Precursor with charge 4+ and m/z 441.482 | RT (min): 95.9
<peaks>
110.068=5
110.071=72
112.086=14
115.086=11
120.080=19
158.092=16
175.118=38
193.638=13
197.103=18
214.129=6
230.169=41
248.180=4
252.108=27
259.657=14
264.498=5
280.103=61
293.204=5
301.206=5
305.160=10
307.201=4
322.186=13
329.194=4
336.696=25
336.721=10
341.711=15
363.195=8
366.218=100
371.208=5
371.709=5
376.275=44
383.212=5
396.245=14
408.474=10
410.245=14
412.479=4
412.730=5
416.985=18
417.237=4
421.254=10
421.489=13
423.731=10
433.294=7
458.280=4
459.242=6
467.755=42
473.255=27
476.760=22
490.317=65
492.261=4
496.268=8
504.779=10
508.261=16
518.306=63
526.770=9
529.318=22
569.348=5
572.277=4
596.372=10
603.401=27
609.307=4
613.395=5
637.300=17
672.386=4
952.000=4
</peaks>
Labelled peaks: 110.07: immonium H, 112.09: immonium R-NH3, 120.08: immonium F, 158.09: y1-NH3, 175.12: y1, 193.64: b1²⁺, 214.13: internal GR, 230.17: intact tag, 259.66: y4²⁺, 305.16: y2-NH3, 307.20: b3²⁺, 322.19: y2, 329.19: y5-NH3²⁺, 341.71: b4-H3PO4²⁺, 366.22: y6²⁺, 410.25: b5-H3PO4²⁺, 416.99: p-H3PO4⁴⁺, 417.24: p-H3PO4⁴⁺ isotope, 421.25: y3, 423.73: y7²⁺, 467.76: b6-H3PO4²⁺, 492.26: y8²⁺, 496.27: b7-H3PO4²⁺, 518.31: y4, 526.77: y9-H3PO4²⁺, 596.37: b3-NH3, 613.40: b3
Sequences that fit:
* [TMT6plex]-RLNS[Phospho]HDGRPVFR, near certain, 99%
Formula: C70[13C]4H121N25[15N]O22P | Calculated mass: 1761.8991 Da | Bond coverage: 9 of 11 | Source protein: Uncharacterized protein (CHLRE_13g567500v5, A0A2K3CZI3) | Protein positions: 1962-1973 | Species: Chlamydomonas reinhardtii | Stretches of unproven order: L2-N3, G7-R8

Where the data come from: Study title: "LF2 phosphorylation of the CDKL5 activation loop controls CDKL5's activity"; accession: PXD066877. The specimen is from Chlamydomonas reinhardtii. Conditions of this sample: method: TMT 6-plex, Q Exactive Plus. For digestion, trypsin was used. Fragmented using HCD.